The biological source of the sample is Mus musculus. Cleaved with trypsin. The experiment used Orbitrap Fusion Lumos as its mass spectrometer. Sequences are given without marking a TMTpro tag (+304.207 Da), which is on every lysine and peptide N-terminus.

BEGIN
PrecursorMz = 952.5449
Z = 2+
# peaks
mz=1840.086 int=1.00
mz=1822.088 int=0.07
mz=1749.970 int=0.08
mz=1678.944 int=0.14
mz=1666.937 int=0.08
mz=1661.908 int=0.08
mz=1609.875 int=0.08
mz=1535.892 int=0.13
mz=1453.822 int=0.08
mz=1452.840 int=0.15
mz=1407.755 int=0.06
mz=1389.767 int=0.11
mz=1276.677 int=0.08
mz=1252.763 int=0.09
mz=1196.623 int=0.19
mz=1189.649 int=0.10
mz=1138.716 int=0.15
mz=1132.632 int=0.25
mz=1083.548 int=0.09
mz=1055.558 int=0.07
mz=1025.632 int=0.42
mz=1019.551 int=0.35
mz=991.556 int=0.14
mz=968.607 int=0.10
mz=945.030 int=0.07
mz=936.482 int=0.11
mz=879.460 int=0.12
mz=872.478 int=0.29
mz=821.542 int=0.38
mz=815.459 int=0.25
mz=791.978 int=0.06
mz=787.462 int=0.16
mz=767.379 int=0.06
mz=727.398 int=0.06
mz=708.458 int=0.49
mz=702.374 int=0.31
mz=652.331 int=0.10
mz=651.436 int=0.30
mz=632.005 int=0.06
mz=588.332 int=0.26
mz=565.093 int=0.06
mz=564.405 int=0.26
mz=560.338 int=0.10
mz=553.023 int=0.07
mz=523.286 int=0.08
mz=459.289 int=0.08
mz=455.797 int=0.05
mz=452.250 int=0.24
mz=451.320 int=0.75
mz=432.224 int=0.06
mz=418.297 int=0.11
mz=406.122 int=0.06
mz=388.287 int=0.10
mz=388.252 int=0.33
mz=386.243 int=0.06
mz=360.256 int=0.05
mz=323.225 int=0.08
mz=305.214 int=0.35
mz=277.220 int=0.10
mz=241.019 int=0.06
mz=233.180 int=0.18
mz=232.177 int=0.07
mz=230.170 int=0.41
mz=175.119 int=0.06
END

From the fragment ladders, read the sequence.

The precursor ion at m/z 952.5449 carries charge 2+, so its neutral mass is 1903.075 Da.

y series, C-terminal residue first, counted from water plus a proton (19.018):
y1 451.320: +432.302 = K(+304.21)
y2 564.405: +113.085 = L/I
y3 651.436: +87.031 = S
y4 708.458: +57.022 = G
y5 821.542: +113.084 = L/I
y6 968.607: +147.065 = F
y7 1025.632: +57.025 = G
y8 1138.716: +113.084 = L/I
y9 1252.763: +114.047 = N
y11 1452.840: +200.077 = a gap that may be A + E, or C + P (this step gives no order)
The gap from the last y ion to the whole peptide (MH+) is 451.24, which corresponds to M(+15.99) with the terminal +304.21

b ions read from the N-terminal end; the starting point is a proton (1.007):
b1 452.250: +451.243 = M(+15.99) with the terminal +304.21
b2 523.286: +71.036 = A
b3 652.331: +129.045 = E
b5 879.460: +227.129 = a gap that may be A + R, or L/I + N, or Q + V (this step gives no order)
b6 936.482: +57.022 = G
b7 1083.548: +147.066 = F
b8 1196.623: +113.075 = L/I

The matched peptide reads M[+15.9949]AENLGFLGSLK and has a calculated mass of 1903.073 Da. The mass differences alone cannot distinguish L from I.

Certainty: 0.99
Fragment matches:
451.320 y1
708.458 y4
1025.632 y7
821.542 y5
1019.551 b7-64
305.214 tag ion
702.374 b4-64
651.436 y3
872.478 b6-64
588.332 b3-64
564.405 y2
1132.632 b8-64
815.459 b5-64
452.250 b1
1196.623 b8
1452.840 y11
1138.716 y8
879.460 b5
936.482 b6
1389.767 b11-64
652.331 b3
968.607 y6
1189.649 b9-64
1083.548 b7
1252.763 y9
459.289 b2-64
523.286 b2
1055.558 a7
432.224 int(NLGF)